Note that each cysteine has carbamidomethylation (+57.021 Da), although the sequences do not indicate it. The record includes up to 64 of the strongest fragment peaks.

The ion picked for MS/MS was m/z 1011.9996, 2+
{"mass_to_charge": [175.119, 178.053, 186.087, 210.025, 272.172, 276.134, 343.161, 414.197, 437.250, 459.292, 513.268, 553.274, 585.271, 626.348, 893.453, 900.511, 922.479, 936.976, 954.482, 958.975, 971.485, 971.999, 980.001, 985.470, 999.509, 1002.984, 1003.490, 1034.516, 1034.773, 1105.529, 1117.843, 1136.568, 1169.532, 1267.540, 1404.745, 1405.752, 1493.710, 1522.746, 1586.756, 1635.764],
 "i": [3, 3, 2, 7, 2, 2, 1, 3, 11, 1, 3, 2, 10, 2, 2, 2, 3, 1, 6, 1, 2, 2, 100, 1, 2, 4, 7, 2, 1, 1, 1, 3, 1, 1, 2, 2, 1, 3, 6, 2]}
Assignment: DINAVLIDM[Oxidation]ERQGDVYR
Estimated probability: 99%
Elemental formula: C85H139N25O30S
Calculated mass: 2021.9840 Da
Error: +0.3 ppm
Share of listed intensity explained: 80%
Species: Homo sapiens
Matched peaks: 980.001 [prec-CH4SO++] | 437.250 [y3] | 585.271 [y9++] | 1003.490 [prec-NH3++] | 954.482 [y16++] | 1586.756 [b14] | 1002.984 [prec-H2O++] | 175.119 [y1] | 922.479 [y16-CH4SO++] | 414.197 [b4] | 513.268 [b5] | 1522.746 [b14-CH4SO] | 553.274 [y9-CH4SO++] | 626.348 [b6] | 893.453 [y7] | 1267.540 [y10-NH3] | 1493.710 [y12-NH3] | 1169.532 [y9] | 343.161 [b3]

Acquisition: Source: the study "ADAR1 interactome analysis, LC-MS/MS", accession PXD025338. Material from Homo sapiens was analysed. Sample conditions: strain: HEK-293T; material: cells. Proteolysis: trypsin. Acquisition: HCD on Q Exactive.